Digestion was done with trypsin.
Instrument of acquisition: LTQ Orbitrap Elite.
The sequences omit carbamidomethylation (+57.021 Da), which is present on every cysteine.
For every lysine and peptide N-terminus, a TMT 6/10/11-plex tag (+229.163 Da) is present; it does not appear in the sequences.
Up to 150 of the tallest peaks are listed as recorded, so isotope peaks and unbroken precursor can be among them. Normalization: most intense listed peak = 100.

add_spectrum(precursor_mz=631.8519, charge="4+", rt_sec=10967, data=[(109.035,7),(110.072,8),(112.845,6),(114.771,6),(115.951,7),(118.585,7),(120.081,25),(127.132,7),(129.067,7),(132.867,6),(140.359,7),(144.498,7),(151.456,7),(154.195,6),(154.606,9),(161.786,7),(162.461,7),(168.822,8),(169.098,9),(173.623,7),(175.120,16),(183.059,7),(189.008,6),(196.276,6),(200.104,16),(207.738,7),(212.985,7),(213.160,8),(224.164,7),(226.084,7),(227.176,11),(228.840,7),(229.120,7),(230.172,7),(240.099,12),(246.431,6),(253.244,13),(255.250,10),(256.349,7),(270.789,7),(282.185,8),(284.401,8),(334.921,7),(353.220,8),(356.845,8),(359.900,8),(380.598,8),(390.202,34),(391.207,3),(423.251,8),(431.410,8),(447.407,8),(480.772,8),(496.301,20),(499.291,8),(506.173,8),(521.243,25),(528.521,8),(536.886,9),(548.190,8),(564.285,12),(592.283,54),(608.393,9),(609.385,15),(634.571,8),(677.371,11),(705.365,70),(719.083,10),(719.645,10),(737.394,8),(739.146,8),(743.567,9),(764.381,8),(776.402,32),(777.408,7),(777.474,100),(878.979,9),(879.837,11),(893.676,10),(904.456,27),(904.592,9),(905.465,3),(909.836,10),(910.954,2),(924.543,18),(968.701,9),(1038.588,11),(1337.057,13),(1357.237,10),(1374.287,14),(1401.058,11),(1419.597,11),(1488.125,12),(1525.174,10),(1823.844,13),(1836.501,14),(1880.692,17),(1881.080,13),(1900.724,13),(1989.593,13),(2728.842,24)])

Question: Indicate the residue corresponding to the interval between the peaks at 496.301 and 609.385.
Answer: Delta = 113.084; match: leucine or isoleucine (L/I) (residue mass 113.084).

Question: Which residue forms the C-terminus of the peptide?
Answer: Arginine, i.e. R.

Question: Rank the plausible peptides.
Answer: CMALAQLLVEQNFPAIAIHR, probability 0.99

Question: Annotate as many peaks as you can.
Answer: y7 (777.474) | b4 (705.365) | b3 (592.283) | b1 (390.202) | b5 (776.402) | b6 (904.456) | b2 (521.243) | imm(F) (120.081) | y4 (496.301) | y8 (924.543) | y1 (175.120) | y5 (609.385) | a3 (564.285) | y9 (1038.588) | a4 (677.371) | PAIA internal (353.220) | imm(H) (110.072) | cleaved tag (230.172) | tag reporter (127.132) | b5 13C (777.408) | b6 13C (905.465) | b1 13C (391.207)

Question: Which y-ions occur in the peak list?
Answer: y1, y4, y5, y7, y8 and y9.